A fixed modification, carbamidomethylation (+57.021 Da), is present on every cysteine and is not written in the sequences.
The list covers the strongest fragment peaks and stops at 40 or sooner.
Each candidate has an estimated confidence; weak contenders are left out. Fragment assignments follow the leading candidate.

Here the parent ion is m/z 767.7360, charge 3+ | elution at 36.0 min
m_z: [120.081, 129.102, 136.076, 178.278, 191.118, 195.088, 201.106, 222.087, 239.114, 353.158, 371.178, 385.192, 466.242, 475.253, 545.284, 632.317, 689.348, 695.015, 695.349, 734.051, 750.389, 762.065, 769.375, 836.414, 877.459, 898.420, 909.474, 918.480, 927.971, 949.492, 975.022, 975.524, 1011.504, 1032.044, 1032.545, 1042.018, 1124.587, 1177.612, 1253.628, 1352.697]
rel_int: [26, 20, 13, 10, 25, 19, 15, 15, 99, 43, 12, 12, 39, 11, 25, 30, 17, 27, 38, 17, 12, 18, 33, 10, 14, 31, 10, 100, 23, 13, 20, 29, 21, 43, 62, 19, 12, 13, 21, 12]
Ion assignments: 545.284 = y4 | 632.317 = y5 +S | 769.375 = y6 +H | 385.192 = y6^2+ | 898.420 = y7 +E | 1011.504 = y8 +L | 1124.587 = y9 +L | 1253.628 = y10 +E | 1352.697 = y11 +V | 918.480 = y15^2+ | 975.022 = y16^2+ +L | 1032.044 = y17^2+ +N | 734.051 = y18^3+ +H | 239.114 = b2 +TH | 353.158 = b3 +N | 466.242 = b4 +L | 836.414 = b7 +PCL | 949.492 = b8 +L | 475.253 = b8^2+ | 1177.612 = b10 +VE | 909.474 = y15-H2O^2+ | 762.065 = precursor-NH3^3+ | 371.178 = int. LPC | 975.524 = y16^2+ isotope | 1032.545 = y17^2+ isotope
Best candidate: THNLPCLLVELLEHSPWSR
Est. probability: 0.90
Mods: only the fixed ones; Molecular formula: C103H161N29O29S; Calculated mass: 2300.1736 Da; Error: +5.5 ppm; Matched intensity: 72%; Backbone bonds with an ion: 13 of 18; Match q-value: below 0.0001; From protein: Zinc finger MYND domain-containing protein 10 (Zmynd10, Q99ML0); Residues the ladder does not order: P5-L7, P16-R19

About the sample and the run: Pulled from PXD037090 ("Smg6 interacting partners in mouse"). This sample is of Mus musculus origin. Sample details: material: chromatoid body from testis; genotype: control (Smg6 floxed, Ngn3-Cre negative); extract: DDX4 immunoprecipitation (chromatoid body isolation). Digest: trypsin. The instrument was LTQ Orbitrap Elite, and the fragmentation method was HCD.